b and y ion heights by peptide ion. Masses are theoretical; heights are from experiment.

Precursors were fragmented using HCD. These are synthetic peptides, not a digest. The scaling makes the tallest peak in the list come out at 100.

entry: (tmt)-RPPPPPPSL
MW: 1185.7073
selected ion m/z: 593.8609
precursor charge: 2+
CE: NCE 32
316.187 : 3 "y3"; 339.218 : 17 "b4++"; 386.271 : 24 "b1"; 387.745 : 100 "b5++"
413.239 : 26 "y4"; 436.271 : 75 "b6++"; 484.798 : 12 "b7++"; 510.292 : 15 "y5"
528.314 : 25 "b8++"; 607.345 : 12 "y6"; 677.430 : 8 "b4"; 704.398 : 2 "y7"
774.482 : 9 "b5"; 801.451 : 9 "y8"

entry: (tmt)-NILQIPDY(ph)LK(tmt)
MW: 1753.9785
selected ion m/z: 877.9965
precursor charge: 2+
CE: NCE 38
344.213 : 58 "b1"; 376.276 : 38 "y1"; 457.297 : 51 "b2"; 472.738 : 4 "y5++"
489.360 : 9 "y2"; 570.381 : 47 "b3"; 698.440 : 100 "b4"; 732.389 : 22 "y3"
811.524 : 44 "b5"; 847.416 : 4 "y4"; 944.469 : 74 "y5"; 1023.604 : 7 "b7"
1057.553 : 11 "y6"; 1298.696 : 5 "y8"; 1379.717 : 1 "b9"; 1411.780 : 1 "y9"

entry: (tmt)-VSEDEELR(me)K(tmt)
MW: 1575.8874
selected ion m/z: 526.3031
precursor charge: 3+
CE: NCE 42
329.239 : 35 "b1"; 330.242 : 92 "y3++"; 376.276 : 100 "y1"; 394.763 : 17 "y4++"
416.271 : 15 "b2"; 459.285 : 65 "y5++"; 516.798 : 9 "y6++"; 545.313 : 27 "b3"
601.317 : 6 "b8++"; 624.835 : 30 "y8++"; 660.340 : 91 "b4"; 789.383 : 41 "b5"
918.425 : 42 "b6"; 1031.509 : 7 "b7"; 1248.663 : 8 "y8"

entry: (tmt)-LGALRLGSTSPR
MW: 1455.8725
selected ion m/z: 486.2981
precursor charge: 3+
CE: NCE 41
175.119 : 44 "y1"; 272.172 : 22 "y2"; 343.254 : 16 "b1"; 359.204 : 13 "y3"
370.753 : 19 "b5++"; 400.276 : 35 "b2"; 427.295 : 1 "b6++"; 437.249 : 3 "y8++"
455.805 : 5 "b7++"; 460.251 : 14 "y4"; 471.313 : 100 "b3"; 493.791 : 3 "y9++"
499.321 : 11 "b8++"; 547.283 : 17 "y5"; 549.845 : 13 "b9++"; 557.820 : 16 "y11++"
584.397 : 28 "b4"; 593.361 : 13 "b10++"; 604.305 : 73 "y6"; 717.389 : 46 "y7"
986.574 : 3 "y9"

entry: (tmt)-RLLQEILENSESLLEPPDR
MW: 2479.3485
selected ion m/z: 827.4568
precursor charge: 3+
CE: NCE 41
175.119 : 56 "y1"; 193.639 : 4 "b1++"; 242.629 : 2 "y4++"; 250.181 : 2 "b2++"
290.146 : 5 "y2"; 306.723 : 4 "b3++"; 370.753 : 16 "b4++"; 386.271 : 8 "b1"
387.199 : 13 "y3"; 435.274 : 83 "b5++"; 484.251 : 100 "y4"; 491.816 : 27 "b6++"
499.355 : 3 "b2"; 548.358 : 16 "b7++"; 612.439 : 6 "b3"; 612.879 : 18 "b8++"
613.294 : 5 "y5"; 669.901 : 13 "b9++"; 713.417 : 5 "b10++"; 726.378 : 10 "y6"
740.498 : 10 "b4"; 777.938 : 4 "b11++"; 839.462 : 6 "y7"; 869.541 : 38 "b5"
926.494 : 12 "y8"; 982.625 : 12 "b6"; 1055.537 : 3 "y9"; 1095.709 : 5 "b7"
1142.569 : 4 "y10"; 1224.751 : 6 "b8"; 1256.612 : 4 "y11"; 1338.794 : 2 "b9"
1385.654 : 2 "y12"; 1498.738 : 1 "y13"; 1554.869 : 1 "b11"

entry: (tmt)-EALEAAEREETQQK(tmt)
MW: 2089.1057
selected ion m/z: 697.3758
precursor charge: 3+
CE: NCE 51
359.213 : 90 "b1"; 376.276 : 34 "y1"; 430.250 : 93 "b2"; 504.334 : 18 "y2"
543.334 : 65 "b3"; 632.393 : 5 "y3"; 672.377 : 100 "b4"; 733.441 : 5 "y4"
743.414 : 48 "b5"; 814.451 : 21 "b6"; 862.483 : 3 "y5"; 943.493 : 8 "b7"

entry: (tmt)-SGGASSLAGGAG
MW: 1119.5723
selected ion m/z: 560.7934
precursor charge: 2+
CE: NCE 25
147.076 : 40 "y2"; 204.098 : 36 "y3"; 261.119 : 44 "y4"; 332.156 : 27 "y5"
431.245 : 64 "b3"; 502.282 : 36 "b4"; 589.314 : 20 "b5"; 676.346 : 53 "b6"
789.430 : 67 "b7"; 860.468 : 100 "b8"; 917.489 : 53 "b9"; 974.510 : 47 "b10"

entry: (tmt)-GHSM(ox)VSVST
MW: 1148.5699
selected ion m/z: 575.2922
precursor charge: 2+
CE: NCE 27
120.066 : 3 "y1"; 207.098 : 20 "y2"; 306.166 : 3 "y3"; 329.663 : 32 "b4++"
379.197 : 85 "b5++"; 422.713 : 100 "b6++"; 424.251 : 7 "b2"; 472.247 : 43 "b7++"
511.283 : 5 "b3"; 515.763 : 62 "b8++"; 658.318 : 15 "b4"; 757.386 : 23 "b5"
844.418 : 22 "b6"; 943.487 : 25 "b7"

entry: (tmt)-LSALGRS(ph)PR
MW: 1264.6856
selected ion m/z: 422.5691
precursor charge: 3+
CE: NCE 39
175.119 : 52 "y1"; 272.172 : 100 "y2"; 343.254 : 17 "b1"; 414.269 : 25 "b6++"
430.286 : 43 "b2"; 501.323 : 68 "b3"; 614.407 : 14 "b4"; 671.429 : 13 "b5"

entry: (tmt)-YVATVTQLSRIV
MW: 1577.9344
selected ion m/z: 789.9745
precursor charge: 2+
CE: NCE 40
231.170 : 44 "y2"; 387.271 : 7 "y3"; 393.234 : 100 "b1"; 492.302 : 41 "b2"
563.339 : 36 "b3"; 664.387 : 44 "b4"; 763.455 : 22 "b5"; 864.503 : 14 "b6"
992.561 : 13 "b7"; 1087.647 : 23 "y10"

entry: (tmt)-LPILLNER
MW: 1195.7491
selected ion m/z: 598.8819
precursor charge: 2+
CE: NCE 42
175.119 : 73 "y1"; 304.162 : 10 "y2"; 343.254 : 100 "b1"; 418.204 : 9 "y3"
440.307 : 12 "b2"; 531.289 : 10 "y4"; 553.391 : 42 "b3"; 644.373 : 14 "y5"
666.475 : 32 "b4"; 757.457 : 6 "y6"; 779.559 : 6 "b5"; 854.509 : 78 "y7"
893.602 : 3 "b6"

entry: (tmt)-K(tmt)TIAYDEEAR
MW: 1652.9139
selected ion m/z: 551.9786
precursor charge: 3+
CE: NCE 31
175.119 : 15 "y1"; 246.156 : 72 "y2"; 294.218 : 4 "b1++"; 344.742 : 13 "b2++"
375.199 : 11 "y3"; 401.284 : 25 "b3++"; 436.802 : 15 "b4++"; 504.241 : 22 "y4"
518.334 : 9 "b5++"; 575.847 : 67 "b6++"; 619.268 : 3 "y5"; 640.369 : 39 "b7++"
704.890 : 100 "b8++"; 740.408 : 13 "b9++"; 782.332 : 7 "y6"; 853.369 : 12 "y7"
966.453 : 3 "y8"; 1067.500 : 3 "y9"

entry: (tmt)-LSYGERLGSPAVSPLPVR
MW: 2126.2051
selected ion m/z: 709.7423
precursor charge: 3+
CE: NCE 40
175.119 : 100 "y1"; 343.254 : 30 "b1"; 371.240 : 30 "y3"; 468.261 : 30 "b6++"
581.377 : 24 "y5"; 593.350 : 46 "b3"; 596.830 : 25 "b9++"; 668.409 : 36 "y6"
680.875 : 53 "b11++"; 730.409 : 29 "b12++"; 773.925 : 76 "b13++"; 779.414 : 36 "b5"
838.515 : 26 "y8"; 878.993 : 20 "b15++"; 892.986 : 39 "y17++"; 935.567 : 65 "y9"
977.054 : 28 "b17++"; 1079.621 : 37 "y11"; 1192.705 : 47 "y12"